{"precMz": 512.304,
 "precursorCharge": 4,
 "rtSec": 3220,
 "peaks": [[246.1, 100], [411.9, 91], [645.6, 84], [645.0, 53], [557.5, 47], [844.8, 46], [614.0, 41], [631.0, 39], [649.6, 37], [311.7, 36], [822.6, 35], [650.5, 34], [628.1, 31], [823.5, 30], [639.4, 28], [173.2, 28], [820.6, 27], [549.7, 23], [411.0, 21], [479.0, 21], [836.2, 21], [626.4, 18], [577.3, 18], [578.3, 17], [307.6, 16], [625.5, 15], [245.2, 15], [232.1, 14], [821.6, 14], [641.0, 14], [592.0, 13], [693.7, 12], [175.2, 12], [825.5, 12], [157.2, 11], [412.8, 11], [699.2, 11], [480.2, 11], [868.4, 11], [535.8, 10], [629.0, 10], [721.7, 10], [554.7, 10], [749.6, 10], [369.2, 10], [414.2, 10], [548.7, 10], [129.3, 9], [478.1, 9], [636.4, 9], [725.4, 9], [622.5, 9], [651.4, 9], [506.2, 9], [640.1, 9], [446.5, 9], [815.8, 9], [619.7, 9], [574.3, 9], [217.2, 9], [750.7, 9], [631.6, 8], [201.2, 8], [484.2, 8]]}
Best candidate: IGLRPIVAINK[+43.0058]VDRPDAR
Match confidence: low
Not ruled out: [+43.0058]-IGLRPIVAINKVDRPDAR (very low)
Localization is not certain.
Neutral mass: 2045.187 Da
Peak assignments for the leading candidate: 175.2 is y1; 246.1 is y2; 411.0 is b8++; 557.5 is y9++; 614.0 is y10++; 645.0 is y17+++; 649.6 is y11++; 699.2 is y12++; 749.6 is b7; 820.6 is b8; 821.6 is b8 13C

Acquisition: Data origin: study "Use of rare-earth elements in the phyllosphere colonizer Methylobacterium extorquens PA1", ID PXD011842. organism=Methylorubrum extorquens PA1. Peptides were produced with trypsin as the protease. Mass spectrometer: Orbitrap Fusion. Fragmentation method: HCD. Fragment m/z values are accurate only to about 0.5.